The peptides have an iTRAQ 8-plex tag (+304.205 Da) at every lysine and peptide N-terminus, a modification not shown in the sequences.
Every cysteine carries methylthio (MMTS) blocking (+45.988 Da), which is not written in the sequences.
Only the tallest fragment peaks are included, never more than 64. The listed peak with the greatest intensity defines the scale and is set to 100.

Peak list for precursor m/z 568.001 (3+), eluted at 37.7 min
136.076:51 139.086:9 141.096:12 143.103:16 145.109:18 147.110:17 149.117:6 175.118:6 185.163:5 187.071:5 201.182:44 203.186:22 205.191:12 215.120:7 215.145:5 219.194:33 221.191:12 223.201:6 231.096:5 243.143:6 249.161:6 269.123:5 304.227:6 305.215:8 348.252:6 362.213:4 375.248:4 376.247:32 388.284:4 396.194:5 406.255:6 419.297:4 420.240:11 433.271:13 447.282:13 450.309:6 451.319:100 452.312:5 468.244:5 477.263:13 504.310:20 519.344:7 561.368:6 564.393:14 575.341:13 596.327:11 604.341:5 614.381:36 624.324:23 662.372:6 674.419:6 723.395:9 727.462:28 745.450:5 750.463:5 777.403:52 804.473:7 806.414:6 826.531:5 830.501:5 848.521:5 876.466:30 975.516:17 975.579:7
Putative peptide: AAGASDVVLYK
Estimated confidence: firm
Modified residues: only the fixed ones
Theoretical neutral mass: 1700.9922 Da
Share of listed intensity explained: 45%
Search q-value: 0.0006
Source protein: Phenylalanine--tRNA ligase beta subunit (FARSB, Q9NSD9)
Residues: 54-64
Observed mass: 1700.981 Da
Identified fragments: Y immonium 136.076, a1 348.252, b1 376.247, a2 419.297, b2 447.282, y1 451.319, b3 504.310, b4 575.341, y2 614.381, b5 662.372, y3 727.462, b6 777.403, y4 826.531, b7 876.466

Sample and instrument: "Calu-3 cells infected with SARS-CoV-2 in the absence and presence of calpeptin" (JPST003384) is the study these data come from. Sample organism: Homo sapiens. The sample: strain: Calu-3; material: cells. Cleavage enzyme: trypsin. Instrument | TripleTOF 5600.